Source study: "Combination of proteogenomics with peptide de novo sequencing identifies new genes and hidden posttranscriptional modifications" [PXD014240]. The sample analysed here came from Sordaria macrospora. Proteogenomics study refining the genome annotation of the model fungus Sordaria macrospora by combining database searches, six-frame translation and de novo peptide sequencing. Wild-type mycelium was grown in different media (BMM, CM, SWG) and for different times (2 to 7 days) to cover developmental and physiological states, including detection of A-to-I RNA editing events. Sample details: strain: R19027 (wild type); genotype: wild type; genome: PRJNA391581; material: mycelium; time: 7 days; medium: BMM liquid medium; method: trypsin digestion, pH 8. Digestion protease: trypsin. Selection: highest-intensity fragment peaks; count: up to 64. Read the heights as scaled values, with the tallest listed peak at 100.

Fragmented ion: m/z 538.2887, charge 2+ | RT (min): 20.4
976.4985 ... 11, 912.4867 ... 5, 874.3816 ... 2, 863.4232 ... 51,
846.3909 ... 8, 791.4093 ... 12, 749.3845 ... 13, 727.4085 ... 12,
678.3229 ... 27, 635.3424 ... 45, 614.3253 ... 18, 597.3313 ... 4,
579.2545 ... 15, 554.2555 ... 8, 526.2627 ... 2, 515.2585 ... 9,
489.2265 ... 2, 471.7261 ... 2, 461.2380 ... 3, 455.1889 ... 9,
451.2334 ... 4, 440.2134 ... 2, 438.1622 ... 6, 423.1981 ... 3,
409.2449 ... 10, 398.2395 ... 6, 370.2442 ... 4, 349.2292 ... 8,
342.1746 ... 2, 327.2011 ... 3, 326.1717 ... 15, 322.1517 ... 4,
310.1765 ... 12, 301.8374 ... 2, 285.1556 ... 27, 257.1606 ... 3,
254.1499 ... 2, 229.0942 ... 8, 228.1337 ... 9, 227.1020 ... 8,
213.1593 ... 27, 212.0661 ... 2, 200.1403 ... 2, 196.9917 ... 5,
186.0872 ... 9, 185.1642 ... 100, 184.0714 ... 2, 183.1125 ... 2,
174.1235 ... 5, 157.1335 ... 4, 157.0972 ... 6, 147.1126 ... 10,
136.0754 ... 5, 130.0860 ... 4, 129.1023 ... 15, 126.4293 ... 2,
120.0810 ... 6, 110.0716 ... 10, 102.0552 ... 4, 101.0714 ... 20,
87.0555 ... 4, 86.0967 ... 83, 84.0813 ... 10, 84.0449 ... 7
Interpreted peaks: 147.1126 y(1), 310.1765 y(2), 409.2449 y(3), 635.3424 y(5), 749.3845 y(6), 863.4232 y(7), 976.4985 y(8), 213.1593 b(2), 327.2011 b(3), 129.1023 y(1)-H2O, 130.0860 y(1)-NH3, 846.3909 y(7)-NH3, 185.1642 a(2), 200.1403 int(IN-CO), 227.1020 int(PE), 228.1337 int(IN), 229.0942 int(NN), 326.1717 int(PEV), 342.1746 int(INN), 440.2134 int(NPEV), 455.1889 int(NNPE), 84.0449 immonium E-H2O, 84.0813 immonium K-NH3, 86.0967 immonium L/I, 87.0555 immonium N, 102.0552 immonium E, 136.0754 immonium Y
Top candidate: VINNPEVYK
Chance of being right: 90%
Other contenders: n/a
Modifications: none
Monoisotopic mass: 1074.5710 Da
Precursor error: -7.5 ppm
Intensity explained: 64%
Protein match: Nascent polypeptide-associated complex subunit alpha (SMACR_01320, A0A8S8ZSP6)
Position in protein: 84-92
Observed mass: 1074.563 Da
Stretches of unproven order: P5-E6